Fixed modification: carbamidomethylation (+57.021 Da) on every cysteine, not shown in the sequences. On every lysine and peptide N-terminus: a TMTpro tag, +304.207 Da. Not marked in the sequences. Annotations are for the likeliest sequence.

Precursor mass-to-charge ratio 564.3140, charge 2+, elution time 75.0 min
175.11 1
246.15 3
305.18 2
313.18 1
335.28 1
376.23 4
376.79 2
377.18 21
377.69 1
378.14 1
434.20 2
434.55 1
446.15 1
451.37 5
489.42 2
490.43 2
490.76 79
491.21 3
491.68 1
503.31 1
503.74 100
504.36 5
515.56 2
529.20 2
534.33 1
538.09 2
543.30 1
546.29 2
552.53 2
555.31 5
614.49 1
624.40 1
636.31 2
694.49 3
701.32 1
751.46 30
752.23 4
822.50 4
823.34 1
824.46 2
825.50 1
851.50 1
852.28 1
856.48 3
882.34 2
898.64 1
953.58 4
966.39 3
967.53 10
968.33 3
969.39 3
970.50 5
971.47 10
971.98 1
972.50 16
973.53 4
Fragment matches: 377.18 y3, 376.23 b1, 489.42 b2, 751.46 b4, 822.50 b5, 953.58 b6, 555.31 prec-18(2+), 823.34 b5 iso1
Peptide: ALFDAMR
Assignment confidence: confident, 98%
Mass error: +0.4 ppm; Source protein: UDP-glucose 4-epimerase (KY5_0697c, A0A291Q2J6); Protein positions: 97-103; Species: Streptomyces formicae; Measured neutral mass: 1126.613 Da; Order taken from the database: F3-D4

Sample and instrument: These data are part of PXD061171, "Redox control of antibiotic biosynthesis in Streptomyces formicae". The sample is from Streptomyces formicae. The sample: material: whole-cell biomass; medium: SFM agar; time: 5 days growth. Cleaved with trypsin. Spectra were recorded on Orbitrap Eclipse using CID fragmentation. The fragment scans are low resolution (about ±0.5 m/z).